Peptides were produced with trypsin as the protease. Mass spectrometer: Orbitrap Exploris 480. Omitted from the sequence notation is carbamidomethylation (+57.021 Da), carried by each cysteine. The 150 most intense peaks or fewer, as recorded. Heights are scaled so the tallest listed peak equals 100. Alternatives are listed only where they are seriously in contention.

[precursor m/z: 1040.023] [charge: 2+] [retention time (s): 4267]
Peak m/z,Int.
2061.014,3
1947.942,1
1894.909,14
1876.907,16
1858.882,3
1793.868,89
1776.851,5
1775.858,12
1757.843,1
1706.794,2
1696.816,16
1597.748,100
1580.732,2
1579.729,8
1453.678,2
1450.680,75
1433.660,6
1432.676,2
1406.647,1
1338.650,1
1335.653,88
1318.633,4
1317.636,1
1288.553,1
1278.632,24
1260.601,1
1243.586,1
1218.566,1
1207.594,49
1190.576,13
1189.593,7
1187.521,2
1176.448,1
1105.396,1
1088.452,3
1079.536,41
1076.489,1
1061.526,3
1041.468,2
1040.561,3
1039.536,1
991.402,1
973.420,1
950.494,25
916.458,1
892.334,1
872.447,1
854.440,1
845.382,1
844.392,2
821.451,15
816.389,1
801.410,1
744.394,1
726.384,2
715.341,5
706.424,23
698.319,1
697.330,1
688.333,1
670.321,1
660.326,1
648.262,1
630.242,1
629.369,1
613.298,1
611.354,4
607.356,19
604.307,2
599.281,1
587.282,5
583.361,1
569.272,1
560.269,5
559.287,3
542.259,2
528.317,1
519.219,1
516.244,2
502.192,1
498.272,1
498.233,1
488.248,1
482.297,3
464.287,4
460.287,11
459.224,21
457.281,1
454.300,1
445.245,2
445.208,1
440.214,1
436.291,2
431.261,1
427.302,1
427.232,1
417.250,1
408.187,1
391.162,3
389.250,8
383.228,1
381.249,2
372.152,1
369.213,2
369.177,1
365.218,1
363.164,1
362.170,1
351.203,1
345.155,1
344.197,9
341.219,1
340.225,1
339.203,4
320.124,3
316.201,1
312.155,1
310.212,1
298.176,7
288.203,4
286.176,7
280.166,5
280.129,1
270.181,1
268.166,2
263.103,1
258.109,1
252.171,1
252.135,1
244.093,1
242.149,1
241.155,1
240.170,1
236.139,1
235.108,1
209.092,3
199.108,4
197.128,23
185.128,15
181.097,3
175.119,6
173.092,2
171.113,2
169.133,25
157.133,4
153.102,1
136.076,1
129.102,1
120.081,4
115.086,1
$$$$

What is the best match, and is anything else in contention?
LATPVFDGAQEEDVFATLR (confidence 0.99)

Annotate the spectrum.
F immonium (120.081) | a(2) (157.133) | internal PV-CO (169.133) | internal TP-CO (171.113) | internal AT (173.092) | y(1) (175.119) | internal TP-H2O (181.097) | b(2) (185.128) | internal PV (197.128) | internal TP (199.108) | internal FD-CO (235.108) | internal DGA (244.093) | internal QE (258.109) | internal FD (263.103) | b(3)-H2O (268.166) | internal TPV-H2O (280.166) | b(3) (286.176) | y(2) (288.203) | internal TPV (298.176) | internal FDG (320.124) | internal PVF (344.197) | internal VFD (362.170) | b(4)-H2O (365.218) | internal ATPV (369.213) | internal DGAQ (372.152) | b(4) (383.228) | y(3) (389.250) | internal FDGA (391.162) | internal TPVF (445.245) | a(5) (454.300) | internal PVFD (459.224) | y(4) (460.287) | b(5)-H2O (464.287) | b(5) (482.297) | internal PVFDG (516.244) | internal PVFDGA (587.282) | y(5) (607.356) | b(6)-H2O (611.354) | b(6) (629.369) | y(6) (706.424) | b(7)-H2O (726.384) | b(7) (744.394) | b(8) (801.410) | y(7) (821.451) | b(9)-H2O (854.440) | b(9) (872.447) | y(8) (950.494) | y(9)-H2O (1061.526) | y(9) (1079.536) | y(10)-H2O (1189.593) | y(10)-NH3 (1190.576) | y(10) (1207.594) | y(11) (1278.632) | y(12)-H2O (1317.636) | y(12)-NH3 (1318.633) | y(12) (1335.653) | y(13)-H2O (1432.676) | y(13)-NH3 (1433.660) | y(13) (1450.680) | y(14)-H2O (1579.729) | y(14)-H2O+i (1580.732) | y(14) (1597.748) | y(15) (1696.816) | y(16)-H2O (1775.858) | y(16)-H2O+i (1776.851) | y(16) (1793.868) | y(17)-H2O (1876.907) | y(17) (1894.909) | y(18)-H2O (1947.942)